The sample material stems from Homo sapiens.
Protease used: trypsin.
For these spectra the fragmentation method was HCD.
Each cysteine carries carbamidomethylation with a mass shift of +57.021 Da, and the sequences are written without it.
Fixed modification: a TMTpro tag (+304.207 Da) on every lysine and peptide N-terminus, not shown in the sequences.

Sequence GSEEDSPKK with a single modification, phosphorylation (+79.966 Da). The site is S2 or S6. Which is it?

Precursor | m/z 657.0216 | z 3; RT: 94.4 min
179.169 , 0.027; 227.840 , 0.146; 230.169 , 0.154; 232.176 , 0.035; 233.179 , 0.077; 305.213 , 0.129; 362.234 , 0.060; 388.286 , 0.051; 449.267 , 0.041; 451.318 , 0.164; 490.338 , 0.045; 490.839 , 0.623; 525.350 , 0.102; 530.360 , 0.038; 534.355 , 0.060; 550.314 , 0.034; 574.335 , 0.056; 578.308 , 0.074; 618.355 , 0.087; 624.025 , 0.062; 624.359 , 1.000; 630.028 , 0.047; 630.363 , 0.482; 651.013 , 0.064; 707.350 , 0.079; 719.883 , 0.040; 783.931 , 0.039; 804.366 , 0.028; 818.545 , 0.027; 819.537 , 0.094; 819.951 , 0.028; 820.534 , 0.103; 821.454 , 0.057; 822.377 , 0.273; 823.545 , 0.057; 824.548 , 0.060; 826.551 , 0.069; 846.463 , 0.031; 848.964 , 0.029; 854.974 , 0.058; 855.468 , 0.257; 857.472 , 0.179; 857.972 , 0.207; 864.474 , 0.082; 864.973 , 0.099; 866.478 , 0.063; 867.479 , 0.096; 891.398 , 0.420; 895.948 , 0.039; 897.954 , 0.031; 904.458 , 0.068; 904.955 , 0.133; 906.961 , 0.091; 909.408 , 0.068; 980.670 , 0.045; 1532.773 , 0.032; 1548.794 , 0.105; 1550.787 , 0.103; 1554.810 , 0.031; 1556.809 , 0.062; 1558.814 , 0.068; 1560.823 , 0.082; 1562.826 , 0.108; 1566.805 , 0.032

Answer: S6 (GSEEDS(ph)PKK). The fragment evidence, b(3) at 578.308, b(4) at 707.350 and b(5) at 822.377, agrees with S6 but not with S2.

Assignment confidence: confident, 99%
Peaks accounted for: whole tag = 305.213, b(1) = 362.234, b(2) = 449.267, y(1) = 451.318, y(3)++ = 490.839, y(4)-H3PO4++ = 525.350, PK internal = 530.360, a(3) = 550.314, y(4)++ = 574.335, b(3) = 578.308, prec-H3PO4+++ = 624.359, prec-H2O+++ = 651.013, b(4) = 707.350, b(5)-H2O = 804.366, b(5) = 822.377, b(6)-H3PO4 = 891.398, y(3) = 980.670